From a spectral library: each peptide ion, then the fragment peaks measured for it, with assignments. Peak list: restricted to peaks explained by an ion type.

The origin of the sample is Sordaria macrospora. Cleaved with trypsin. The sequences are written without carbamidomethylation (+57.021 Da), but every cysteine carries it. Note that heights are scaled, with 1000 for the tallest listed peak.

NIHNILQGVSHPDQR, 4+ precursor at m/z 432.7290
[175.119, 132] = y1+;[200.139, 90] = a2+;[258.133, 48] = y4++;[286.150, 58] = y2-NH3+;
[303.177, 1000] = y2+;[347.182, 101] = b3-H2O+;[365.193, 228] = b3+;[370.177, 82] = y6++;
[462.207, 71] = b4-NH3+;[478.279, 39] = internal IHNI;[479.236, 477] = b4+;[503.245, 129] = y9-H2O++;
[503.739, 247] = y9-NH3++;[512.254, 41] = y9++;[515.257, 777] = y4+;[564.325, 89] = a5+;
[575.293, 76] = b5-NH3+;[592.319, 554] = b5+;[652.315, 251] = y5+;[705.403, 52] = b6+;
[739.349, 260] = y6+;[895.436, 349] = y8+;[1005.483, 42] = y9-H2O+
P(correct): 99%

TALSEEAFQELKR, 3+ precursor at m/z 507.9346
[145.097, 1000] = a2+;[155.081, 14] = b2-H2O+;[157.134, 80] = internal AL-CO;[173.092, 629] = b2+;
[173.128, 76] = internal LS-CO;[175.118, 215] = y1+;[183.112, 48] = internal LS-H2O;[185.128, 38] = internal AL;
[189.086, 146] = internal SE-CO;[191.118, 24] = internal AF-CO;[199.070, 31] = internal SE-H2O;[201.087, 29] = internal EA;
[201.123, 87] = internal LS;[217.081, 239] = internal SE;[219.112, 12] = internal AF;[231.097, 14] = internal EE-CO;
[241.080, 21] = internal EE-H2O;[259.091, 21] = internal EE;[286.176, 49] = b3+;[303.214, 76] = y2+;
[312.118, 25] = internal EEA-H2O;[312.155, 64] = internal LSE-H2O;[328.114, 26] = internal SEE-H2O;[328.690, 10] = y5-NH3++;
[330.128, 22] = internal EEA;[330.167, 10] = internal LSE;[346.124, 127] = internal SEE;[410.736, 36] = y6++;
[416.298, 121] = y3+;[417.163, 77] = internal SEEA;[446.255, 57] = y7++;[459.206, 18] = internal LSEE;
[476.215, 14] = internal EAFQ;[545.340, 226] = y4+;[566.292, 73] = y9-H2O++;[575.297, 79] = y9++;
[609.806, 18] = y10-H2O++;[655.387, 18] = y5-H2O+;[656.370, 79] = y5-NH3+;[666.348, 15] = y11-H2O++;
[673.398, 410] = y5+;[710.876, 51] = y12++;[803.442, 28] = y6-NH3+;[820.466, 552] = y6+;
[874.475, 21] = y7-NH3+;[891.502, 511] = y7+;[1020.548, 530] = y8+;[1131.570, 15] = y9-H2O+;
[1149.596, 128] = y9+;[1219.589, 15] = b11+;[1236.621, 733] = y10+;[1349.698, 368] = y11+
P(correct): 99%

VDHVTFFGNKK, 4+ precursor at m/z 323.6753
[110.072, 47] = imm H;[120.081, 1000] = imm F;[129.102, 160] = y1-H2O+;[130.086, 12] = y1-NH3+;
[147.113, 27] = y1+;[225.099, 24] = internal DH-CO;[226.119, 70] = b4++;[243.145, 14] = internal NK;
[253.093, 212] = internal DH;[275.207, 41] = y2+;[297.172, 16] = y5++;[300.167, 14] = internal GNK;
[319.140, 14] = internal FGN;[334.151, 25] = b3-H2O+;[352.161, 142] = b3+;[389.253, 15] = y3+;
[429.245, 36] = y4-NH3+;[446.271, 290] = y4+;[453.209, 145] = internal DHVT;[552.273, 10] = b5+;
[576.316, 15] = y5-NH3+;[593.340, 175] = y5+;[740.409, 41] = y6+;[841.460, 13] = y7+
P(correct): 99%

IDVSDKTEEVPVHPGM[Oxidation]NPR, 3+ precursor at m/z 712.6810
[175.119, 52] = y1+;[201.124, 73] = a2+;[229.117, 191] = b2+;[272.168, 16] = y2+;
[328.186, 31] = b3+;[331.158, 22] = internal SDK;[334.187, 58] = internal PVH;[360.142, 22] = internal TEE;
[530.243, 16] = b5+;[590.273, 63] = y5+;[623.325, 594] = y6-CH4SO+;[636.645, 18] = y17+++;
[658.339, 24] = b6+;[670.302, 22] = y6-NH3+;[687.323, 1000] = y6+;[707.010, 28] = precursor-NH3+++;
[759.387, 19] = b7+;[760.381, 77] = y7-CH4SO+;[824.377, 288] = y7+;[888.420, 83] = b8+;
[956.501, 192] = y9-CH4SO+;[1003.478, 26] = y9-NH3+;[1017.468, 151] = b9+;[1020.497, 370] = y9+;
[1116.546, 128] = b10+;[1119.579, 93] = y10+;[1312.648, 103] = b12+;[1313.665, 127] = y12-CH4SO+;
[1478.702, 62] = y13+
P(correct): 90%